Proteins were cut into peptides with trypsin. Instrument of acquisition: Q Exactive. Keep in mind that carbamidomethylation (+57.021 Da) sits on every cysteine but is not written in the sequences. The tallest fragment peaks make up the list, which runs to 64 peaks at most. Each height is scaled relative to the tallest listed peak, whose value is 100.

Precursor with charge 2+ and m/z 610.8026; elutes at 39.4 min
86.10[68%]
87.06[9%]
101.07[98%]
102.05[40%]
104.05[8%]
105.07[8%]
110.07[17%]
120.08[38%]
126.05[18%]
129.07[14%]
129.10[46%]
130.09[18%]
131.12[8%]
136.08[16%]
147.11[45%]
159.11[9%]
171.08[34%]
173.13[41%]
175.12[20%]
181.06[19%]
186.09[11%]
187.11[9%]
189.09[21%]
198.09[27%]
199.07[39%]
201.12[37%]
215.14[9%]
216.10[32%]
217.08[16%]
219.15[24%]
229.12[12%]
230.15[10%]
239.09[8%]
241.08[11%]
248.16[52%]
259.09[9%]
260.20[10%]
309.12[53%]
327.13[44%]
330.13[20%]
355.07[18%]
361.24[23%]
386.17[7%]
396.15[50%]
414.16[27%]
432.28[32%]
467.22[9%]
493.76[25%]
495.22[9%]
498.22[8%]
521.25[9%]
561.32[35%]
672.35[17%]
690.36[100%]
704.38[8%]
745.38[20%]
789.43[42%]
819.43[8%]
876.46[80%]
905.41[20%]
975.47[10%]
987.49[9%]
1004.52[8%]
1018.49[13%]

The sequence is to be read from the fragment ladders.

For the precursor at m/z 610.8026 in charge state 2+, the neutral mass is 1219.591 Da.

y series, C-terminal residue first, counted from water plus a proton (19.018):
y1 147.11: +128.09 = K
y2 248.16: +101.05 = T
y3 361.24: +113.08 = L/I
y4 432.28: +71.04 = A
y5 561.32: +129.04 = E
y6 690.36: +129.04 = E
y7 789.43: +99.07 = V
y8 876.46: +87.03 = S
y9 1004.52: +128.06 = Q
What remains between the final y ion and the whole peptide (MH+)? 216.08 = tentatively D + T, or E + S, order unknown

That gives [gap 216.08]QSVEEALTK; these steps do not settle the rest. I and L are not distinguished.

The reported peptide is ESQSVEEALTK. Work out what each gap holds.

ES weighs 216.075, for the gap of 216.08.
Whole peptide: calculated 1219.593 Da, measured 1219.591.

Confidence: 99%
Marked peaks:
mz,ion
690.36,y6
101.07,imm Q
876.46,y8
86.10,imm L/I
248.16,y2
129.10,y1-18
147.11,y1
327.13,b3-18
789.43,y7
102.05,a1
199.07,b2-18
201.12,int VE-28
561.32,y5
432.28,y4
216.10,int SQ
414.16,b4-18
198.09,int SQ-18
493.76,y9-18^2
361.24,y3
189.09,a2
330.13,int EEA
130.09,y1-17
672.35,y6-18
217.08,b2
229.12,int VE
241.08,int EE-18
230.15,y2-18
215.14,int LT
259.09,int EE
987.49,y9-17
187.11,int SV
159.11,int SV-28
1004.52,y9